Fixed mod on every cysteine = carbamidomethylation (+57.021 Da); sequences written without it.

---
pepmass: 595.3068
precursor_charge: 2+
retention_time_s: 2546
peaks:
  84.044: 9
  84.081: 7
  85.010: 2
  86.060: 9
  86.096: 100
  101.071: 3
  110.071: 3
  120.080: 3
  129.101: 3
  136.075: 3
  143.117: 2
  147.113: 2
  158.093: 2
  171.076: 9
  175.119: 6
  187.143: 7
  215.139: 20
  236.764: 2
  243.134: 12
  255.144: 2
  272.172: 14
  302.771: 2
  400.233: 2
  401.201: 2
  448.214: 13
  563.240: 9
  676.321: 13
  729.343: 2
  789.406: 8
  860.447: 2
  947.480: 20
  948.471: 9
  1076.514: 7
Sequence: IESALLDGSER
P(correct): 99%
Modifications: none | Molecular formula: C49H84N14O20 | Calculated mass: 1188.5986 Da | Intensity explained: 72% | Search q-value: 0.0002 | Neutral mass: 1188.599 Da | Residues whose order the peaks leave open: G8-E10
Annotation:
immonium L/I	86.096
a2	215.139
y9	947.480
y6	676.321
y4	448.214
b2	243.134
immonium E-H2O	84.044
y5	563.240
y7	789.406
y10	1076.514
y1	175.119
y8	860.447
b4	401.201
y1-NH3	158.093

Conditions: Sample species: Homo sapiens. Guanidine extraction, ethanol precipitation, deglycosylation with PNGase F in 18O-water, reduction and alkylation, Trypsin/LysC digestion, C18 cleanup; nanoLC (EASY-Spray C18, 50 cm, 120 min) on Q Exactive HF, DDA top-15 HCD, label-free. Sample details: material: left anterior descending coronary artery, proximal segment. The peptides come from proteins digested with trypsin. Spectra were recorded on Q Exactive HF using HCD fragmentation.